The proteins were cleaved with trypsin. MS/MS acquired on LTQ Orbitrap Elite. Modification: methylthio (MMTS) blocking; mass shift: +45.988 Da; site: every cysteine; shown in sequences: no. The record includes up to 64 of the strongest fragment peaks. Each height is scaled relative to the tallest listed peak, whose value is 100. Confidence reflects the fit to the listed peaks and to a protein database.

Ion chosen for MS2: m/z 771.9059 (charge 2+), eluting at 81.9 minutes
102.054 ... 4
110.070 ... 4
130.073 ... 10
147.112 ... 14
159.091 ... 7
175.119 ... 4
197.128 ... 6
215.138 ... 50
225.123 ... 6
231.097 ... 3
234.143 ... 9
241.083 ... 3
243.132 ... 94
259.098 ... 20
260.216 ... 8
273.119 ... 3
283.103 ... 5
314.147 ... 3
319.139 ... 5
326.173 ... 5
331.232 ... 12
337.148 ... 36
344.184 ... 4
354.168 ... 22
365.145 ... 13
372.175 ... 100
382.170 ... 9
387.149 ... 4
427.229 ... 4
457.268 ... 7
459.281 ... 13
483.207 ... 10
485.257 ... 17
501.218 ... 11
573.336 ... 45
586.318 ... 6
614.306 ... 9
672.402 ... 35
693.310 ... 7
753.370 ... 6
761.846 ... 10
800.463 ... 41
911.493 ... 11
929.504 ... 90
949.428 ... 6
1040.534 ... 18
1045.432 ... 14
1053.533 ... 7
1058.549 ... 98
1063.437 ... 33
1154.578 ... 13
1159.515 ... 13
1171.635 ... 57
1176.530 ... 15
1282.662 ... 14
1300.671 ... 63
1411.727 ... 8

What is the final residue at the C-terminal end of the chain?
K, that is, lysine.

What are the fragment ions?
y1+ +K 147.112, y3+ +AL 331.232, y5+ +NQ 573.336, y6+ +V 672.402, y7+ +Q 800.463, y8+ +E 929.504, y9+ +E 1058.549, y10+ +L 1171.635, y10++ 586.318, y11+ +E 1300.671, b2+ +IE 243.132, b3+ +E 372.175, b4+ +L 485.257, b5+ +E 614.306, y8-H2O+ 911.493, y9-H2O+ 1040.534, y11-H2O+ 1282.662, y12-H2O+ 1411.727, b2-H2O+ 225.123, b3-H2O+ 354.168, a2+ 215.138, a3+ 344.184, a4+ 457.268, internal NQA 314.147, internal EEQ 387.149, internal NQAL 427.229, internal EELE 501.218, Imm-E 102.054

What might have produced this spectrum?
IEELEEQVNQALK
Estimated confidence: firm, 99%

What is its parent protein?
Uncharacterized protein (POCTA_138.1.T0140145, A0A8S1SQL7, Paramecium octaurelia), residues 11 to 23 (shared; other genes: 3).

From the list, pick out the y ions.
y1, y3, y5, y6, y7, y8, y9, y10 and y11.